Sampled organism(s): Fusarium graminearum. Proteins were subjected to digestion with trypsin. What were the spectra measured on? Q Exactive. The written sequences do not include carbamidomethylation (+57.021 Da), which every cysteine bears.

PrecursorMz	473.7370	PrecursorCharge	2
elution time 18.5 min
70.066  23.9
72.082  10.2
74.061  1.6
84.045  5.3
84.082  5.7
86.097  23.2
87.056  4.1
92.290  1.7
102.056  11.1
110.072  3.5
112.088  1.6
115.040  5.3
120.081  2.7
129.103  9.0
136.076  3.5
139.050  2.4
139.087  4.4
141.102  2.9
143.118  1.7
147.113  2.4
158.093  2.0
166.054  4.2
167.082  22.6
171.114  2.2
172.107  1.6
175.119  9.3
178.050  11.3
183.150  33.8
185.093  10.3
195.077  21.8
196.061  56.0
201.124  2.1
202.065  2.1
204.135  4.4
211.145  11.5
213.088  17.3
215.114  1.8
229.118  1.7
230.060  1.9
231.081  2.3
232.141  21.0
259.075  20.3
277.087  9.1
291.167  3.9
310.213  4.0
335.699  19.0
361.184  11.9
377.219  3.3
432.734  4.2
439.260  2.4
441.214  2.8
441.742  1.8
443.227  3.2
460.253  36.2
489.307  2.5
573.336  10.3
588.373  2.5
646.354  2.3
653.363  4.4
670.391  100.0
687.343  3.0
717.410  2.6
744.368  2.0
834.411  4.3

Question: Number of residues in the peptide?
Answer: The peptide is 8 residues long.

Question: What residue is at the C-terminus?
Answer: R, that is, arginine.

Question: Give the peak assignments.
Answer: y(1) 175.12, y(2) 232.14, y(3) 361.18, y(4) 460.25, y(5) 573.34, y(6) 670.39, y(6)^2+ 335.70, b(2) 277.09, y(1)-NH3 158.09, y(2)-NH3 215.11, y(4)-NH3 443.23, y(6)-NH3 653.36, b(2)-CH4SO 213.09, b(2)-H2O 259.08, a(1) 102.06, precursor-CH4SO^2+ 441.74, int(PI-CO) 183.15, int(VE-CO) 201.12, int(PI) 211.15, int(VE) 229.12, int(PIV) 310.21, int(PIVE) 439.26, P immonium 70.07, V immonium 72.08, E-H2O immonium 84.05, L/I immonium 86.10, R-NH3 immonium 112.09

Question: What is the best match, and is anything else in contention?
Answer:
  EM(ox)PIVEGR (99%)

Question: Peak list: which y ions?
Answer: y1, y2, y3, y4, y5 and y6.

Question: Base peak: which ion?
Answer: You are looking at y(6) at m/z 670.391, which corresponds to the last 6 residues (PIVEGR), charge 1+.